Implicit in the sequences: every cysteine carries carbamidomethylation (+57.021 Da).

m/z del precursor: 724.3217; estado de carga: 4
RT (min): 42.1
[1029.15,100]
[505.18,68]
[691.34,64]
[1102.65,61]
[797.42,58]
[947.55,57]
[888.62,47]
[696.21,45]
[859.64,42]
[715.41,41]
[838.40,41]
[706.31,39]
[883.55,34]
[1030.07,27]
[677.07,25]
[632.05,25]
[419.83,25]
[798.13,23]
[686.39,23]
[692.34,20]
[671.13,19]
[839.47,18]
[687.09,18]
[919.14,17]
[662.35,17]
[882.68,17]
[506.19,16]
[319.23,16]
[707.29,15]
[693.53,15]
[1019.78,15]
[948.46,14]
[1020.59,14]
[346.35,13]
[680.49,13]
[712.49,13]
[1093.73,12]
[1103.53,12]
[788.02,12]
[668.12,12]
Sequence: GHM[Oxidation]LYLTGDRGIM[Oxidation]DEDGYFWWSGR
Conf.: probable
Runners-up: none in contention
Theoretical neutral mass: 2893.2588 Da
Share of listed intensity explained: 57%
Bond coverage: 7 of 23
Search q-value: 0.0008
Residues whose order the peaks leave open: G1-D16, G23-R24
Ion assignments: y3 (319.23), y4 (505.18), y5 (691.34), y5++ (346.35), y6 (838.40), y6++ (419.83), b16++ (919.14), b17++ (947.55), b17+++ (632.05), b18++ (1029.15), b18+++ (686.39), b19++ (1102.65), b21+++ (859.64), b22+++ (888.62), b14-H2O++ (788.02), b19-H2O++ (1093.73), y4 13C (506.19), y5 13C (692.34)

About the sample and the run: Sample conditions: run type: standard; material: synthetic tryptic peptide pool. The spectra come from Orbitrap Fusion ETD, and fragmentation was by CID. MS2 resolution: low (0.5 m/z tolerance). The sample consists of synthetic peptides.